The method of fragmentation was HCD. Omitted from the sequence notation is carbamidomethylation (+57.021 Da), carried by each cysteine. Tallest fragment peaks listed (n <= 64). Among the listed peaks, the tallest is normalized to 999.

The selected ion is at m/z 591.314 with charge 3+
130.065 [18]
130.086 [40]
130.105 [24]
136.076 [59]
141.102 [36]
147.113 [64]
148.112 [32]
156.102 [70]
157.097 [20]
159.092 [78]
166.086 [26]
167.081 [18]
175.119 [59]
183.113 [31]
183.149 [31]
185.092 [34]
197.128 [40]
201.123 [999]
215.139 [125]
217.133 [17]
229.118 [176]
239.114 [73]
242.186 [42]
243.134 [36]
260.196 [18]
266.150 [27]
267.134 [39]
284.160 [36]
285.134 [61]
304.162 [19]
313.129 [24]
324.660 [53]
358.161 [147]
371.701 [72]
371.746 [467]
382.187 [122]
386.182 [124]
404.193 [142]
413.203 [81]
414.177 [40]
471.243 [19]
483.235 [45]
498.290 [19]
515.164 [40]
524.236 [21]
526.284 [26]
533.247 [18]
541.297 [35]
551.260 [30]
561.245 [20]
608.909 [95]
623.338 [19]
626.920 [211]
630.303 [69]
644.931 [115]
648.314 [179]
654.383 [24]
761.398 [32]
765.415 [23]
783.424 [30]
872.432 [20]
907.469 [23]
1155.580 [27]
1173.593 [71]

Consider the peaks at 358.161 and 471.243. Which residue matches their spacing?
Observed difference: 113.082. Matching residue: leucine or isoleucine (L/I). Residue mass: 113.084.

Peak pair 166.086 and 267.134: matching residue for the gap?
A residue mass of 101.048, that of threonine (T), matches the observed gap of 101.048.

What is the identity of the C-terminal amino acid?
F, that is, phenylalanine.

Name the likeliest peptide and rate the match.
DIEIKPSVELPFHTF
Estimated confidence: secure
Other contenders: none

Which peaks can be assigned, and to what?
166.086 is y1 | 267.134 is y2 | 404.193 is y3 | 551.260 is y4 | 648.314 is y5 | 324.660 is y5++ | 761.398 is y6 | 1173.593 is y10 | 229.118 is b2 | 358.161 is b3 | 471.243 is b4 | 783.424 is b7 | 386.182 is y3-H2O | 533.247 is y4-H2O | 630.303 is y5-H2O | 872.432 is y7-H2O | 1155.580 is y10-H2O | 765.415 is b7-H2O | 201.123 is a2 | 157.097 is int. PS-CO | 167.081 is int. PS-H2O | 185.092 is int. PS | 215.139 is int. IE-CO | 239.114 is int. HT | 242.186 is int. IK | 243.134 is int. IE | 266.150 is int. PSV-H2O | 284.160 is int. PSV | 285.134 is int. FH | 382.187 is int. PFH | 413.203 is int. PSVE | 483.235 is int. PFHT | 526.284 is int. PSVEL | 623.338 is int. PSVELP